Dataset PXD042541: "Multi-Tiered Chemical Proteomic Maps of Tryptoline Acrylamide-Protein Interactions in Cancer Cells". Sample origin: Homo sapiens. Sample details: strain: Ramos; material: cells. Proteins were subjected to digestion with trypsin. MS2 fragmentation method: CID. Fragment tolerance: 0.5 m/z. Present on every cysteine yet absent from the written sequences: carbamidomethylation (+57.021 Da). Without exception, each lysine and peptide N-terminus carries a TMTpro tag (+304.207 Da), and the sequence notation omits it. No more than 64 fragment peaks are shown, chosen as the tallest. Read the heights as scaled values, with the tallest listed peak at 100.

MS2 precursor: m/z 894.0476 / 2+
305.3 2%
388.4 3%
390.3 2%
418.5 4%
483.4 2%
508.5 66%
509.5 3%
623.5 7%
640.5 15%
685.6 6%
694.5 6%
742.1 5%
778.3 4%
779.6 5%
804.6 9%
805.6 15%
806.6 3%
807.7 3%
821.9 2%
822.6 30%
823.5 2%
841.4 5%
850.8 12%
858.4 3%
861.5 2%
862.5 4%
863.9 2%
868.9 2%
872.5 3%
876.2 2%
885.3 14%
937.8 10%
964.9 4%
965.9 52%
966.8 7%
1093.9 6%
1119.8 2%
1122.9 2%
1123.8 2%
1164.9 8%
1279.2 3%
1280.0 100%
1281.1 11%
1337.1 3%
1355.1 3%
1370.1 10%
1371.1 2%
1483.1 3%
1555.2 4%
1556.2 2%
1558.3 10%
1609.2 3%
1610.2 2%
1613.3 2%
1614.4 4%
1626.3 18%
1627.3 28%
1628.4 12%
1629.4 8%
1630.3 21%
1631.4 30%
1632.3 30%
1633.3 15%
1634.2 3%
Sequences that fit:
- LKDQADGK | almost certain, 99%
Mods: only the fixed ones; Formula: C60[13C]21H138N14[15N]6O23; Mass error: +2.0 ppm; Matched intensity: 60%; Protein: Monofunctional C1-tetrahydrofolate synthase, mitochondrial (MTHFD1L, Q6UB35); Residues: 406-413; Taxon: Homo sapiens
Ions assigned: 508.5 [y2], 623.5 [y3], 694.5 [y4], 822.6 [y5], 1370.1 [y7], 685.6 [y7++], 418.5 [b1], 850.8 [b2], 965.9 [b3], 1093.9 [b4], 1164.9 [b5], 1280.0 [b6], 640.5 [b6++], 1337.1 [b7], 804.6 [y5-H2O], 805.6 [y5-NH3], 937.8 [y6 or a3], 885.3 [p-H2O++], 509.5 [y2 13C], 806.6 [y5-NH3 13C], 823.5 [y5 13C], 966.8 [b3 13C], 1281.1 [b6 13C], 1371.1 [y7 13C]